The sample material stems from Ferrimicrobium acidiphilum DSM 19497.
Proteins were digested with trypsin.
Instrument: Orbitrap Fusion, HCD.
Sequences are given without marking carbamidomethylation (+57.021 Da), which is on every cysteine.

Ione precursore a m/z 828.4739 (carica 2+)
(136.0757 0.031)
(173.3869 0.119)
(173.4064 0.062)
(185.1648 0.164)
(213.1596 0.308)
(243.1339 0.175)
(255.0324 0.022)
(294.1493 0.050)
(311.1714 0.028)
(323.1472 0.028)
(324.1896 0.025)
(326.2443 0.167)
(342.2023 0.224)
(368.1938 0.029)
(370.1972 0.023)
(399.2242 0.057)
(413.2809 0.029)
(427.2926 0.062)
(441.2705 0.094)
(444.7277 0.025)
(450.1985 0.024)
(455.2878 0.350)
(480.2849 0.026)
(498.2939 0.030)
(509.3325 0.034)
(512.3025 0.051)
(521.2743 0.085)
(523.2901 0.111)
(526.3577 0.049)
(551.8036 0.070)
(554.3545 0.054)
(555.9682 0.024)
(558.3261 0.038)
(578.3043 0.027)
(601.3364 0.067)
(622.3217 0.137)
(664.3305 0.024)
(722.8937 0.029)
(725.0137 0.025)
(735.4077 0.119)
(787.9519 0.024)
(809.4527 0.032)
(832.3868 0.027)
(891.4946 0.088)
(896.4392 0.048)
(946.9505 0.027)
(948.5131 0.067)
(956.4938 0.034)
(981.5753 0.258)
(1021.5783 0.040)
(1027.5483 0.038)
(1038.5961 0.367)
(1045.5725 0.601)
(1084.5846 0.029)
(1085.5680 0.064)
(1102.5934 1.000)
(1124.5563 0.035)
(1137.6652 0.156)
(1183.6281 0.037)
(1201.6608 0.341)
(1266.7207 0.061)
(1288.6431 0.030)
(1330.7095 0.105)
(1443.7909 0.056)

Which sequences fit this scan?
LVLEVGPGGVLTNLM[Oxidation]K (0.99)

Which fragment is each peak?
185.1648 -> a2, 213.1596 -> b2, 243.1339 -> LE internal, 294.1493 -> y2, 311.1714 -> VGPG internal, 324.1896 -> VLE-H2O internal, 326.2443 -> b3, 342.2023 -> VLE internal, 399.2242 -> LEVG internal, 427.2926 -> a4, 441.2705 -> VLEV internal, 455.2878 -> b4, 521.2743 -> y4, 523.2901 -> y10^2+, 526.3577 -> a5, 551.8036 -> y11^2+, 554.3545 -> b5, 558.3261 -> y5-CH4SO, 601.3364 -> y12^2+, 622.3217 -> y5, 735.4077 -> y6, 891.4946 -> y8, 948.5131 -> y9, 981.5753 -> y10-CH4SO, 1038.5961 -> y11-CH4SO, 1045.5725 -> y10, 1084.5846 -> y11-H2O, 1085.5680 -> y11-NH3, 1102.5934 -> y11, 1137.6652 -> y12-CH4SO, 1201.6608 -> y12, 1330.7095 -> y13, 1443.7909 -> y14

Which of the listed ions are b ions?
b2, b3, b4 and b5.